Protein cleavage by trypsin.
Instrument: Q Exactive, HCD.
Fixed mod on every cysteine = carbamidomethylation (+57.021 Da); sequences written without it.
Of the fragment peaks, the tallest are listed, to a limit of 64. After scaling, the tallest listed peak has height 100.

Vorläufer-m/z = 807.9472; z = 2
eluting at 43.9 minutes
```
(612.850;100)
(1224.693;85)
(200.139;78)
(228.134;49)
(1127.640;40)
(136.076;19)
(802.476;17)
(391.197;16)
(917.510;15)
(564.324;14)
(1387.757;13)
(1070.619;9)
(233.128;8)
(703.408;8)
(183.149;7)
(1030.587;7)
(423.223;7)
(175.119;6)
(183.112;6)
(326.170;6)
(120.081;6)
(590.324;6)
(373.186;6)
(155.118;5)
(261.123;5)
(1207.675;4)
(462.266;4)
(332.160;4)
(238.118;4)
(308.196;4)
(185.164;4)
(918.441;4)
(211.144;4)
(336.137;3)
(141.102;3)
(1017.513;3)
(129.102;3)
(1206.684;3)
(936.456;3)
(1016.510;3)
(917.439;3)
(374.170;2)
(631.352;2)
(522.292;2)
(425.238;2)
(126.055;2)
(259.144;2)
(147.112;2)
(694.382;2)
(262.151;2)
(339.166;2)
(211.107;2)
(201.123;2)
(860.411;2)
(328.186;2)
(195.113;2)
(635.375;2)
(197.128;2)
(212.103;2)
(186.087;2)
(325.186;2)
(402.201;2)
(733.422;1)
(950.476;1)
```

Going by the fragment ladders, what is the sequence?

The precursor m/z of 807.9472 at charge 2+ translates to a neutral mass of 1613.880 Da.

From the C-terminus, the y series, with water plus one proton (19.018) as its origin:
y1 175.119: +156.101 = R
y2 262.151: +87.032 = S
y4 462.266: +200.115 = a gap (could be L/I + S, or T + V, in either order)
y5 590.324: +128.058 = Q
y6 703.408: +113.084 = L/I
y7 802.476: +99.068 = V
y8 917.510: +115.034 = D
y9 1030.587: +113.077 = L/I
y10 1127.640: +97.053 = P
y11 1224.693: +97.053 = P
y12 1387.757: +163.064 = Y
Step from the final y ion to the whole peptide (MH+): 227.13 = a gap (could be A + R, or L/I + N, or Q + V, in either order)

Series: b; read from: N-terminus; start: a proton (1.007):
b2 228.134: +227.127 = a gap (could be A + R, or L/I + N, or Q + V, in either order)
b3 391.197: +163.063 = Y

Reading, N- to C-terminus: (227.127 Da)YPPLDVLQ(200.115 Da)SR (unresolved stretches are given as masses). L is written for L/I.

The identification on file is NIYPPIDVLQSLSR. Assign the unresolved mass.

227.127: NI, 227.127 by calculation
200.115: SL, 200.116 by calculation
Total: 1613.878 Da calculated, 1613.880 Da from the precursor.

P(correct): 0.99
Fragment matches: 612.850 y11++, 1224.693 y11, 200.139 a2, 228.134 b2, 1127.640 y10, 136.076 imm Y, 802.476 y7, 391.197 b3, 917.510 y8, 564.324 y10++, 1387.757 y12, 233.128 int(YP-CO), 703.408 y6, 183.149 int(PI-CO), 1030.587 y9, 423.223 int(PPID), 175.119 y1, 183.112 int(SL-H2O), 326.170 int(PID), 590.324 y5, 373.186 b3-H2O, 261.123 int(YP), 1207.675 y11-NH3, 462.266 y4, 308.196 int(PPI), 211.144 int(PI), 1206.684 y11-H2O, 374.170 b3-NH3, 522.292 int(PPIDV), 425.238 int(PIDV), 694.382 y12++, 262.151 y2, 211.107 b2-NH3, 201.123 int(SL), 328.186 int(IDV), 195.113 int(PP), 635.375 int(PPIDVL)